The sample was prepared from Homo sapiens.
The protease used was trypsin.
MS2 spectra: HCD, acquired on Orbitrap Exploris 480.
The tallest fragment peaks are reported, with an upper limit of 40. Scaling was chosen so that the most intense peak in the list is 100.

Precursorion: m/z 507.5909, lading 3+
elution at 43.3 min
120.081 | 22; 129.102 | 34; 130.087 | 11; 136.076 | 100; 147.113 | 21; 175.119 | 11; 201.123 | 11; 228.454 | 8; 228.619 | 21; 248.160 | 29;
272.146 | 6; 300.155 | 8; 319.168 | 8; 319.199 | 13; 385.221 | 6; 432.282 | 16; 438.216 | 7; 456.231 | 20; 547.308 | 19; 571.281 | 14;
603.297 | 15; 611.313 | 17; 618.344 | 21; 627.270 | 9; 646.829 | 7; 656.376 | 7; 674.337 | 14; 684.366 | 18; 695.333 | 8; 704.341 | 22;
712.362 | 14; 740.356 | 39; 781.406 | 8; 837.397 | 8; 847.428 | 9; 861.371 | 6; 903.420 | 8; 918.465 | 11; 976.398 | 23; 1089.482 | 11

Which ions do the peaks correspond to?
175.119 -> y1 +R, 319.168 -> y3 +GS, 456.231 -> y4 +H, 228.619 -> y4++, 603.297 -> y5 +F, 674.337 -> y6 +A, 837.397 -> y7 +Y, 571.281 -> b5, 684.366 -> b6 +I, 847.428 -> b7 +Y, 918.465 -> b8 +A, 438.216 -> y4-H2O, 385.221 -> int. RDL, 120.081 -> imm. F, 136.076 -> imm. Y

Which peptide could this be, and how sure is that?
GERDLIYAFHGSR
Est. probability: 0.99
Other candidates: none close

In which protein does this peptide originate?
Protein mono-ADP-ribosyltransferase PARP16 (PARP16, Q8N5Y8), residues 143 to 155.

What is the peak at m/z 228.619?
m/z 228.619 is due to y4++, that is, the last 4 residues (HGSR), charge 2+.

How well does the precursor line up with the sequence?
Compared with the calculated m/z (507.5917), the error amounts to -1.5 ppm.